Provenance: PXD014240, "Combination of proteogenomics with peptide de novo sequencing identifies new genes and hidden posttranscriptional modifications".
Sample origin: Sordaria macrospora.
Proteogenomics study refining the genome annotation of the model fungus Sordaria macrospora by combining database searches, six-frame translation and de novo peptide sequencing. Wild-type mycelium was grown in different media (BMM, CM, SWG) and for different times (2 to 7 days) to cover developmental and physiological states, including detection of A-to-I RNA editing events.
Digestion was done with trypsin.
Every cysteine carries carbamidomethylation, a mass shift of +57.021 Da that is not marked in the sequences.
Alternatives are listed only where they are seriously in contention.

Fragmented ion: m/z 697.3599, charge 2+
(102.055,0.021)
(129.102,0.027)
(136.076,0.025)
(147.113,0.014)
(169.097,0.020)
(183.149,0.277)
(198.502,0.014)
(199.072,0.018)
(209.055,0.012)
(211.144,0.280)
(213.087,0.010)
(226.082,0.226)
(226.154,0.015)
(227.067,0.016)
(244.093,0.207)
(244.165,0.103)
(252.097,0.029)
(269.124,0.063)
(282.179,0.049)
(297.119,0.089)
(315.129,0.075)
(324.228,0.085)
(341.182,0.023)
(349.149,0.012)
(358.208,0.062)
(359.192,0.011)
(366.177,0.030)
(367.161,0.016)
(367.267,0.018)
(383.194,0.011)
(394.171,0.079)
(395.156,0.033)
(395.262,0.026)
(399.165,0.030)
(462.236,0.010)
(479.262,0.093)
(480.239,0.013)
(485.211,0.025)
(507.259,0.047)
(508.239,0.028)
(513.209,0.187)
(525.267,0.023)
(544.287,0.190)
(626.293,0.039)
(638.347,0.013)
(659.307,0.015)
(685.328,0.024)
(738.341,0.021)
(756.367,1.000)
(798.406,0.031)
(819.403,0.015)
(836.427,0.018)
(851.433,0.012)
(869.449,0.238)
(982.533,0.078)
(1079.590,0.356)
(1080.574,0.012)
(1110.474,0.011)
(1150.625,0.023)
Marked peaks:
  147.113 y1
  244.165 y2
  358.208 y3
  544.287 y4
  659.307 y5
  756.367 y6
  869.449 y7
  982.533 y8
  1079.590 y9
  1150.625 y10
  244.093 b2
  315.129 b3
  525.267 b5
  638.347 b6
  129.102 y1-H2O
  226.154 y2-H2O
  341.182 y3-NH3
  851.433 y7-H2O
  226.082 b2-H2O
  227.067 b2-NH3
  297.119 b3-H2O
  394.171 b4-H2O
  395.156 b4-NH3
  507.259 b5-H2O
  508.239 b5-NH3
  102.055 a1
  169.097 internal AP
  183.149 internal PI-CO
  211.144 internal PI
  213.087 internal PD
  282.179 internal API
  324.228 internal PII
  395.262 internal APII
  399.165 internal PDW
  513.209 internal PDWN
Proposed sequence: ENAPIIPDWNPK
Certainty: secure, 99%
Modified residues: none; Chemical formula: C64H96N16O19; Share of listed intensity explained: 87%; Bond coverage: 10 of 11; Source protein: Uncharacterized protein (SMACR_01839, A0A8S9A0M4); Residues: 205-216; Termini: one end was not made by the enzyme